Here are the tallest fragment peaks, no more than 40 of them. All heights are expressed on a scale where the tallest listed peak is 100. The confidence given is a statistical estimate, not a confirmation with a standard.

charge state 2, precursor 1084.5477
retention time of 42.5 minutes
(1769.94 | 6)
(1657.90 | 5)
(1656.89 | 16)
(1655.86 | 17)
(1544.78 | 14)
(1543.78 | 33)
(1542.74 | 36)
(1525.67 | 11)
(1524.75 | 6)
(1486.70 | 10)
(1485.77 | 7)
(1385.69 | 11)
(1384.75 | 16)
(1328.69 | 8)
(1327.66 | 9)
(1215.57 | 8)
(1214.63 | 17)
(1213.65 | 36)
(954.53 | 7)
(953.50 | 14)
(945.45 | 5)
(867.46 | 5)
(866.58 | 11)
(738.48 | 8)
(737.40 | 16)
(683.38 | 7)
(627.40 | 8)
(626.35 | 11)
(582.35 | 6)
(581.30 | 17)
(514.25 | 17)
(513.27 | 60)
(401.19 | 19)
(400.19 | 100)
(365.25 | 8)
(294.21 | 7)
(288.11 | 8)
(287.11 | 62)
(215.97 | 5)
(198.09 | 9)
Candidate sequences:
1. (carb)-TAALLIGTGNPYSEGVSEAFK (confidence 90%)
Mods: carbamylation on the N-terminus
Monoisotopic mass: 2167.0797 Da
Explained intensity: 88%
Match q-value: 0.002
Observed mass: 2167.081 Da
Interpreted peaks:
(1769.94 | 6) = ?
(1657.90 | 5) = ?
(1656.89 | 16) = ?
(1655.86 | 17) = y16
(1544.78 | 14) = ?
(1543.78 | 33) = y15 13C
(1542.74 | 36) = y15
(1525.67 | 11) = y15-NH3
(1524.75 | 6) = y15-H2O
(1486.70 | 10) = ?
(1485.77 | 7) = y14
(1385.69 | 11) = y13 13C
(1384.75 | 16) = y13
(1328.69 | 8) = y12 13C
(1327.66 | 9) = y12
(1215.57 | 8) = ?
(1214.63 | 17) = y11 13C
(1213.65 | 36) = y11
(954.53 | 7) = y9 13C
(953.50 | 14) = y9
(945.45 | 5) = ?
(867.46 | 5) = y8 13C
(866.58 | 11) = y8
(738.48 | 8) = y7 13C
(737.40 | 16) = y7
(683.38 | 7) = b7
(627.40 | 8) = ?
(626.35 | 11) = b6
(582.35 | 6) = y5 13C
(581.30 | 17) = y5
(514.25 | 17) = b5 13C
(513.27 | 60) = b5
(401.19 | 19) = b4 13C
(400.19 | 100) = b4
(365.25 | 8) = y3
(294.21 | 7) = y2
(288.11 | 8) = ?
(287.11 | 62) = b3
(215.97 | 5) = b2
(198.09 | 9) = b2-H2O

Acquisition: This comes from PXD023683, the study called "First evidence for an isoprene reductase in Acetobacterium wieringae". Recorded for this sample: organism: enrichment culture (Acetobacterium wieringae and Comamonas sp.); material: cells; medium: H2/bicarbonate minimal medium; treatment: isoprene; time: 10 days. Cleaved with trypsin. Mass spectrometer Orbitrap Fusion Lumos, fragmentation HCD. Low-resolution MS/MS; allow 0.5 m/z on fragment masses.